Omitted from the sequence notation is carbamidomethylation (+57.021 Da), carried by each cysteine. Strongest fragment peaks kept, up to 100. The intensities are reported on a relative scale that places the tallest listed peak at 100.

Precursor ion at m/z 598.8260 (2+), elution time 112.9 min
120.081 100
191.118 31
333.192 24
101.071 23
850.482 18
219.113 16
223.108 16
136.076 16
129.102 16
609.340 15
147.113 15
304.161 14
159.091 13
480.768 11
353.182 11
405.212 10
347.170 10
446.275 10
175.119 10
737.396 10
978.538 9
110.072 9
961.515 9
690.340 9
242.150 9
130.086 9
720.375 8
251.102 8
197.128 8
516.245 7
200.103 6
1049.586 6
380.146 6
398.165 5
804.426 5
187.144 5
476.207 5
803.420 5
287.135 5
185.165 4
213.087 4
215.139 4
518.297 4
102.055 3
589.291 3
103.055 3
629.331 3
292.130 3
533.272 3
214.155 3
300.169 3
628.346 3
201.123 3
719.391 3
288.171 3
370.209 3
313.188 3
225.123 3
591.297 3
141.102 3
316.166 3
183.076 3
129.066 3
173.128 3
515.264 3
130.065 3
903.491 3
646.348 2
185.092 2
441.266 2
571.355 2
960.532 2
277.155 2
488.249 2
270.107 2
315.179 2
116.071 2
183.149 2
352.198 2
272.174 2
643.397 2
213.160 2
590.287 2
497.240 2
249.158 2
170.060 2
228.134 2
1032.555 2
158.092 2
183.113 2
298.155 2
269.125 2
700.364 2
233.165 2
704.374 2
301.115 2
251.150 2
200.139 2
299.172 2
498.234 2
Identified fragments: 147.113 is y1 +K, 333.192 is y2 +W, 446.275 is y3 +L, 609.340 is y4 +Y, 737.396 is y5 +Q, 850.482 is y6 +L, 978.538 is y7 +Q, 1049.586 is y8 +A, 219.113 is b2 +FA, 347.170 is b3 +Q, 129.102 is y1-H2O, 130.086 is y1-NH3, 315.179 is y2-H2O, 316.166 is y2-NH3, 720.375 is y5-NH3, 961.515 is y7-NH3, 1032.555 is y8-NH3, 191.118 is a2, 200.103 is internal AQ, 214.155 is internal QL-CO, 242.150 is internal QL, 249.158 is internal YL-CO, 272.174 is internal LW-CO, 277.155 is internal YL, 292.130 is internal QY, 300.169 is internal LW, 313.188 is internal AQL, 370.209 is internal QLQ, 405.212 is internal LQY, 518.297 is internal LQYL, 533.272 is internal QLQY, 101.071 is imm(Q), 120.081 is imm(F), 136.076 is imm(Y), 159.091 is imm(W)
Putative peptide: FAQLQYLWK
Reliability: 0.99
Monoisotopic mass: 1195.6390 Da; Precursor mass error: -1.3 ppm; From protein: Solute carrier family 66 member 3 (Slc66a3, Q8C6U2); Species: Mus musculus; Observed mass: 1195.637 Da

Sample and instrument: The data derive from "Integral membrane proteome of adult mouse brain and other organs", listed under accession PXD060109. Sample origin: Mus musculus. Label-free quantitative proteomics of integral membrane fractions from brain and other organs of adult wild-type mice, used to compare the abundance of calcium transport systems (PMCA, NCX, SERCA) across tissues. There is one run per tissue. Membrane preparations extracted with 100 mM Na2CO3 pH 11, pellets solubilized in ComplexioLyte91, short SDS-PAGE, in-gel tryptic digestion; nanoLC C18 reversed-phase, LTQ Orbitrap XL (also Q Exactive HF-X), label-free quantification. Recorded for this sample: genotype: wild type; material: bladder; extract: integral membrane fraction (carbonate-extracted); time: adult. The protease here was trypsin.